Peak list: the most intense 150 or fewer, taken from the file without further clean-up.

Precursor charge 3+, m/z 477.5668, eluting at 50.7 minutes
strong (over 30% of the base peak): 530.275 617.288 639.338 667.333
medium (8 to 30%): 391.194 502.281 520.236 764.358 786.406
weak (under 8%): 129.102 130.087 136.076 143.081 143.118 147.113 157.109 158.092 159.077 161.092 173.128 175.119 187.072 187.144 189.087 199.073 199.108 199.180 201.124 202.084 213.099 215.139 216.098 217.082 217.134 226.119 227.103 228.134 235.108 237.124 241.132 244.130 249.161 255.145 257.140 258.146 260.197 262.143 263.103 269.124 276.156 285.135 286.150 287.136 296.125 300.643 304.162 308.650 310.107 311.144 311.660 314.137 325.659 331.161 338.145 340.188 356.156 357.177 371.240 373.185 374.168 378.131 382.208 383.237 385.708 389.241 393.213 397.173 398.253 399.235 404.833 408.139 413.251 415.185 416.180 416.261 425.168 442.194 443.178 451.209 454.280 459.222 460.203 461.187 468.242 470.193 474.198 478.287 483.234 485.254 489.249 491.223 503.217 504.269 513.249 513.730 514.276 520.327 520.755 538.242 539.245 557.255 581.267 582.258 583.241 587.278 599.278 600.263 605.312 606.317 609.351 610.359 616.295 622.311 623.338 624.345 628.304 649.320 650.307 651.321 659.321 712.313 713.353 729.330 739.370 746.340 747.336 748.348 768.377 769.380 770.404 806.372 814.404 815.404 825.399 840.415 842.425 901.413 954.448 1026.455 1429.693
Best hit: RELMHFPESER, probability 99%
Mods: none
Elemental formula: C61H95N19O19S
Monoisotopic mass: 1429.6772 Da
Intensity explained: 85%
Fragment matches: 175.119 = y1, 304.162 = y2, 391.194 = y3, 520.236 = y4, 617.288 = y5, 764.358 = y6, 901.413 = y7, 451.209 = y7++, 286.150 = b2, 399.235 = b3, 530.275 = b4, 667.333 = b5, 814.404 = b6, 520.755 = b8++, 157.109 = y1-H2O, 158.092 = y1-NH3, 287.136 = y2-NH3, 373.185 = y3-H2O, 374.168 = y3-NH3, 599.278 = y5-H2O, 600.263 = y5-NH3, 746.340 = y6-H2O, 747.336 = y6-NH3, 269.124 = b2-NH3, 382.208 = b3-NH3, 513.249 = b4-NH3, 649.320 = b5-H2O, 650.307 = b5-NH3, 325.659 = b5-NH3++, 371.240 = a3, 502.281 = a4, 639.338 = a5, 786.406 = a6, 189.087 = internal ES-CO, 199.073 = internal ES-H2O, 199.108 = internal PE-CO, 217.082 = internal ES, 227.103 = internal PE, 257.140 = internal HF-CO, 285.135 = internal HF, 296.125 = internal PES-H2O, 314.137 = internal PES, 443.178 = internal PESE, 258.146 = internal HF-CO isotope, 815.404 = b6 isotope

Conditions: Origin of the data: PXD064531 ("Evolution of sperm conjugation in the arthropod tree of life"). The sample: organism: Cuerna striata; material: spermatostyles (pooled from several males); extract: SDS-PAGE gel slice, in-gel tryptic digest; fraction: gel slice 2. The protease here was trypsin. Spectrometer: Orbitrap Fusion Lumos.